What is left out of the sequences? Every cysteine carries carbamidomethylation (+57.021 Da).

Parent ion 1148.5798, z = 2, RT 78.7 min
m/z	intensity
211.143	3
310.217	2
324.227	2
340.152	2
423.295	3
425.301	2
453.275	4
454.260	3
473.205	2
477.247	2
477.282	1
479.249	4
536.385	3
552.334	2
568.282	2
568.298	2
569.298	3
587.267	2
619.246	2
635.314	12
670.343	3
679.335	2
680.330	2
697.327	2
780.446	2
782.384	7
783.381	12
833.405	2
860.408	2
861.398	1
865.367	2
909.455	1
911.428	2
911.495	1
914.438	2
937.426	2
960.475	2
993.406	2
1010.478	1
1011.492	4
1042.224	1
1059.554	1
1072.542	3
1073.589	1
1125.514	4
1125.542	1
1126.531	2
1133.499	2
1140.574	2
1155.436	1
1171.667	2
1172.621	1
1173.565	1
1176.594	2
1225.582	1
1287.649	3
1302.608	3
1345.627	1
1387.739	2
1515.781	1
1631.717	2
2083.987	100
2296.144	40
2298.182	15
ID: VIPIIEDEYVDVEFGTGCLK
Conf.: 99%
Precursor error: +4.6 ppm
From protein: Valine--tRNA ligase (valS, A0A1M5NIA2)
Residues: 252-271
Organism: Flavobacterium johnsoniae
Order taken from the database: V1-I2, E8-Y9, G15-T16, G17-K20
Fragment ions: 477.247 is y4, 635.314 is y6, 782.384 is y7, 911.428 is y8, 1010.478 is y9, 1125.514 is y10, 1631.717 is y14, 937.426 is y16(2+), 2083.987 is y18, 310.217 is b3, 423.295 is b4, 536.385 is b5, 780.446 is b7, 1072.542 is b9, 2296.144 is parent, 211.143 is int IP, 324.227 is int IPI, 568.298 is int PIIED

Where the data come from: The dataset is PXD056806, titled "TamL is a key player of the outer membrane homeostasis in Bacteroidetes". Organism: Flavobacterium johnsoniae. Experimental condition: medium: CYE medium. Protein cleavage by trypsin. The mass spectrometer was timsTOF Pro.